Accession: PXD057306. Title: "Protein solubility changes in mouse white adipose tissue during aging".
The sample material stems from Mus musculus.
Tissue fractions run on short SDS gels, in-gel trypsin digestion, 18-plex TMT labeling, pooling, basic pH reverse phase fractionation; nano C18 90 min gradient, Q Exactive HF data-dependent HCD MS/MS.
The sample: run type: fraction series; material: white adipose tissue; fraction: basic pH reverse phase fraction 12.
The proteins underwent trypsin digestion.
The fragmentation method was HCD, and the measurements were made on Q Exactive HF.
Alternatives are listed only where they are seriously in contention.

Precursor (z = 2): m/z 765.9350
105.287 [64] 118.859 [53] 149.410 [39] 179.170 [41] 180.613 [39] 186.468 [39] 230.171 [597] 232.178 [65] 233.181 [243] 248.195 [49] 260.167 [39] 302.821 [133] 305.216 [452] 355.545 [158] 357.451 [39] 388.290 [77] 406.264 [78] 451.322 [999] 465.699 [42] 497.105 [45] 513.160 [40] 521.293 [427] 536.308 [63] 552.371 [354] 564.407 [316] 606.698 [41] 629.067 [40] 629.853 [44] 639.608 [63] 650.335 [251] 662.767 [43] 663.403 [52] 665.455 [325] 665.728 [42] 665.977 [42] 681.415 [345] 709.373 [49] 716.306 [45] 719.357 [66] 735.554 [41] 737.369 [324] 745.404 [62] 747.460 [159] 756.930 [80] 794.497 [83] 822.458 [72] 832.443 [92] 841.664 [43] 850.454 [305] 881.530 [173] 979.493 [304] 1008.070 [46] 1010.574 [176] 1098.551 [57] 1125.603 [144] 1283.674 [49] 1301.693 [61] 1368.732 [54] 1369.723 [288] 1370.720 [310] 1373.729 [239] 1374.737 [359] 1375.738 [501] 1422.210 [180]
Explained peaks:
  451.322 y1 +K(+304.21)
  552.371 y2 +T
  681.415 y3 +E
  794.497 y4 +I
  881.530 y5 +S
  1010.574 y6 +E
  1125.603 y7 +D
  406.264 b1 +(+304.21)-T
  521.293 b2 +D
  650.335 b3 +E
  737.369 b4 +S
  850.454 b5 +I
  979.493 b6 +E
  663.403 y3-H2O
  719.357 b4-H2O
  832.443 b5-H2O
  709.373 a4
  822.458 a5
  756.930 precursor-H2O++
  305.216 intact tag
Call: (+304.21)-TDESIETK(+304.21)
Probability: 99%
Modified residues: a TMTpro tag on the N-terminus and a TMTpro tag on K8; Molecular formula: C53[13C]14H113N11[15N]4O24; Theoretical neutral mass: 1529.8434 Da; Error: +7.9 ppm; Explained intensity: 48%; Cleavages seen: 7 of 7; Protein match: Succinate dehydrogenase assembly factor 2, mitochondrial (Sdhaf2, Q8C6I2); Species: Mus musculus; Observed mass: 1529.855 Da